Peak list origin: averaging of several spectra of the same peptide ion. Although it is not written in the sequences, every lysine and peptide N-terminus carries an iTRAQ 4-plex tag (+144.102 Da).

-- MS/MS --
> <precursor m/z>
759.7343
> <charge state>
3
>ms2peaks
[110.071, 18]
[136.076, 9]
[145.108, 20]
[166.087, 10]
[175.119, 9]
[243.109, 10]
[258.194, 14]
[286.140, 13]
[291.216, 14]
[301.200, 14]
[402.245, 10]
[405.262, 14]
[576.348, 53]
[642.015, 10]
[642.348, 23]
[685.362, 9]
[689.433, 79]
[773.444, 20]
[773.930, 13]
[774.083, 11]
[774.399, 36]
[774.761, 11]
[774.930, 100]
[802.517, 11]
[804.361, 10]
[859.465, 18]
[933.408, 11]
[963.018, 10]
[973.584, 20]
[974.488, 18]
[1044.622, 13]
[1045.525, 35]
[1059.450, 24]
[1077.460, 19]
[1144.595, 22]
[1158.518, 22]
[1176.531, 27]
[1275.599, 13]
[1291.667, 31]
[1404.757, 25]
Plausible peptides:
  KY(+79.97)NVLFVADEVQTGLGR: 99%
Monoisotopic mass: 2276.1810 Da; Backbone bonds with an ion: 8 of 16; Protein's organism: Plasmodium falciparum; Order taken from the database: K1-V4, E10-T13, G14-G16
Peaks accounted for:
* 136.076 = immonium Y
* 145.108 = tag ion
* 175.119 = y1
* 286.140 = internal VAD
* 402.245 = y4
* 859.465 = y8
* 974.488 = y9
* 1045.525 = y10
* 1144.595 = y11
* 1291.667 = y12
* 1404.757 = y13

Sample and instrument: Species of origin: Plasmodium falciparum. The experiment used HCD for fragmentation.